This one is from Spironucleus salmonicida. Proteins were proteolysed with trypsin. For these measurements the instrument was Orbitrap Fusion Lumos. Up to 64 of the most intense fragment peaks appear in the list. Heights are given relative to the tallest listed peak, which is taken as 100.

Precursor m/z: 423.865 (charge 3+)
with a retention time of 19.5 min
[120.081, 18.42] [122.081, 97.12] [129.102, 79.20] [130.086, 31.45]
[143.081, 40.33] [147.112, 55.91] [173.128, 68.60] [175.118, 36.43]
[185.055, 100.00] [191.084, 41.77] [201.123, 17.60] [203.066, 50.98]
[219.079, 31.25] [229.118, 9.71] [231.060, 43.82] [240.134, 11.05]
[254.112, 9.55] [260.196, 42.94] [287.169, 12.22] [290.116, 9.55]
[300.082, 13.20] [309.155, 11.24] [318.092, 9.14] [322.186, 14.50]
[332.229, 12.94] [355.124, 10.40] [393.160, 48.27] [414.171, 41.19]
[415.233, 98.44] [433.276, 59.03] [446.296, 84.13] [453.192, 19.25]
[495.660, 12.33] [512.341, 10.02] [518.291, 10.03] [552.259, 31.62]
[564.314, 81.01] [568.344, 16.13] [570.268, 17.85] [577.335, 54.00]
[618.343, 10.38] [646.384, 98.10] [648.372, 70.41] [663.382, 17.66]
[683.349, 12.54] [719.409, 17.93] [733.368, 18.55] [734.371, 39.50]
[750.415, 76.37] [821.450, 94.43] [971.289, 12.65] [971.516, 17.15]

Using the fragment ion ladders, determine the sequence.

The precursor has m/z 423.865 and charge 3+, which gives a neutral mass of 1268.573 Da.

y series | from C-terminus | start H2O + H+ (19.018):
y1 147.112: +128.094 = K
y3 332.229: +185.117 = a gap, perhaps G + K
y4 433.276: +101.047 = T
y5 564.314: +131.038 = M
y6 663.382: +99.068 = V
y7 750.415: +87.033 = S
y8 821.450: +71.035 = A
Gap between the last y ion and the whole peptide (MH+): 448.13 = a gap, left open

b ions: N-terminus first, starting mass one proton (1.007):
b2 231.060: +230.053 = a gap consistent with D + D
b3 318.092: +87.032 = S

Joining the ladders at b 318.092 and y 821.450: 131.05 = M

The steps fix [230.053 Da]SMASVMT[185.117 Da]K, where a mass stands for residues that they leave open.

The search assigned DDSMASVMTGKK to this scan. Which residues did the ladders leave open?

Gap 230.053 -> DD (230.054)
Gap 185.117 -> GK (185.116)
Whole peptide: calculated 1268.574 Da, measured 1268.573.

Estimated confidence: confident, 99%
Ions assigned:
821.450 y8
564.314 y5
129.102 y1-H2O
750.415 y7
433.276 y4
147.112 y1
203.066 a2
231.060 b2
130.086 y1-NH3
663.382 y6
300.082 b3-H2O
332.229 y3
287.169 internal TGK
290.116 internal SMA
318.092 b3